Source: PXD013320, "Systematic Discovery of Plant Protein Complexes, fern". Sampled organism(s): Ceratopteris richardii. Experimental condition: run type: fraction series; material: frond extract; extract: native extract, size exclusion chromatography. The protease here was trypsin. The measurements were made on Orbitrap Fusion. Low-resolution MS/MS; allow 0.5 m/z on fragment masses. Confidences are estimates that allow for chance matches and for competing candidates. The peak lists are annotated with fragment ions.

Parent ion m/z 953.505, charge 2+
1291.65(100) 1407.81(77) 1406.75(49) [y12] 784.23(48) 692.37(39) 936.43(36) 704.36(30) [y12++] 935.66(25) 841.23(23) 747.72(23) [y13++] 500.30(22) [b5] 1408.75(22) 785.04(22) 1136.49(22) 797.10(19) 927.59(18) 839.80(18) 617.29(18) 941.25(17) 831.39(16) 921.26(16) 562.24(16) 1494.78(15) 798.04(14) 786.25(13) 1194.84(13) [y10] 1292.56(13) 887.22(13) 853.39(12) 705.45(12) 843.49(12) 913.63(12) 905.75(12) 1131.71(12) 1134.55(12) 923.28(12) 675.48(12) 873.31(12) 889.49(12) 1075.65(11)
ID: VEIASPDPSM[Oxidation]TLLTFLR
Confidence in the match: 90%
Modified residues: oxidation on M10 | Formula: C85H140N20O27S | Matched intensity: 15% | Backbone bonds with an ion: 3 of 16 | Precursor neutral mass: 1904.995 Da | Order taken from the database: V1-A4, P6-D7, P8-R17